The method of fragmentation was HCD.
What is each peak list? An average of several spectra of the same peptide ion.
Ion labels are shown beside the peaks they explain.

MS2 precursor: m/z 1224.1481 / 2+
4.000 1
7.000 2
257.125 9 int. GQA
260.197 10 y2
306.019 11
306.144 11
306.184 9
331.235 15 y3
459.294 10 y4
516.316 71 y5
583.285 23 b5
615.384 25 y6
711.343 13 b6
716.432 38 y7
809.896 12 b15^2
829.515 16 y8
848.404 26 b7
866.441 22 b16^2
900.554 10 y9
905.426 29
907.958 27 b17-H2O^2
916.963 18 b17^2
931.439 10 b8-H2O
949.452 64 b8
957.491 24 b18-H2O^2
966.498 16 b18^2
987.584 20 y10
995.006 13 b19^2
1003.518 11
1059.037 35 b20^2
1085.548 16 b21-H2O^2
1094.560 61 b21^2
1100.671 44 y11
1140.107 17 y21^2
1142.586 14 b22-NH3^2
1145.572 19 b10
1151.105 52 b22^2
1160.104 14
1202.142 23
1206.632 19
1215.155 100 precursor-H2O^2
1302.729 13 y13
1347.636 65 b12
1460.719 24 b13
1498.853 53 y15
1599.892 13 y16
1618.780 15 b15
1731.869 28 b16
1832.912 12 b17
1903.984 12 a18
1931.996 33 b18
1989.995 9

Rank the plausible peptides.
APREEQHTPVSDISALTVGQALK (prob. 99%)

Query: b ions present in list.
b5, b6, b7, b8, b10, b12, b13, b15, b16, b17, b18, b19, b20, b21 and b22.